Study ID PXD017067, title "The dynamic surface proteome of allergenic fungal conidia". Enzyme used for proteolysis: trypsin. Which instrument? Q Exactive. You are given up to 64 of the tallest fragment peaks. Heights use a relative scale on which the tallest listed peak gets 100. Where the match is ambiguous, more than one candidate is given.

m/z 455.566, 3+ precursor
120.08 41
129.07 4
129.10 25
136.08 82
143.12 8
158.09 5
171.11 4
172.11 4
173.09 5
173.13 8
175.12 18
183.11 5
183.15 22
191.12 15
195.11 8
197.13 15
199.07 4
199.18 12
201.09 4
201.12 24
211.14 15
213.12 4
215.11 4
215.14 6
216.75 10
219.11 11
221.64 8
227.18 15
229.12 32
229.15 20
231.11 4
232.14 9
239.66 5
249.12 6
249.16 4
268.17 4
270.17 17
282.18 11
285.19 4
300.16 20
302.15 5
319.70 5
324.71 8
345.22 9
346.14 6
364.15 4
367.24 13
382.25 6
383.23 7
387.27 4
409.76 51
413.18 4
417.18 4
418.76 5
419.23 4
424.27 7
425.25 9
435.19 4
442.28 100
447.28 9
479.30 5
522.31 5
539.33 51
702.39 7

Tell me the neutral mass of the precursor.
Using (m/z − 1.00728) × 3, the mass is 1363.676 Da.

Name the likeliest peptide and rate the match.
{"VEAFTDYPPLGR": "99%"}

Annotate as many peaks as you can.
* 175.12 = y1
* 232.14 = y2
* 345.22 = y3
* 442.28 = y4
* 221.64 = y4^2
* 539.33 = y5
* 270.17 = y5^2
* 702.39 = y6
* 229.12 = b2
* 300.16 = b3
* 158.09 = y1-17
* 215.11 = y2-17
* 424.27 = y4-18
* 425.25 = y4-17
* 522.31 = y5-17
* 201.12 = a2
* 143.12 = int(LG-28)
* 171.11 = int(LG)
* 173.09 = int(EA-28)
* 183.15 = int(PL-28)
* 191.12 = int(AF-28)
* 195.11 = int(PP)
* 201.09 = int(EA)
* 211.14 = int(PL)
* 219.11 = int(AF)
* 231.11 = int(FT-18)
* 249.12 = int(FT)
* 268.17 = int(PLG)
* 346.14 = int(FTD-18)
* 364.15 = int(FTD)
* 435.19 = int(AFTD)
* 120.08 = imm F
* 136.08 = imm Y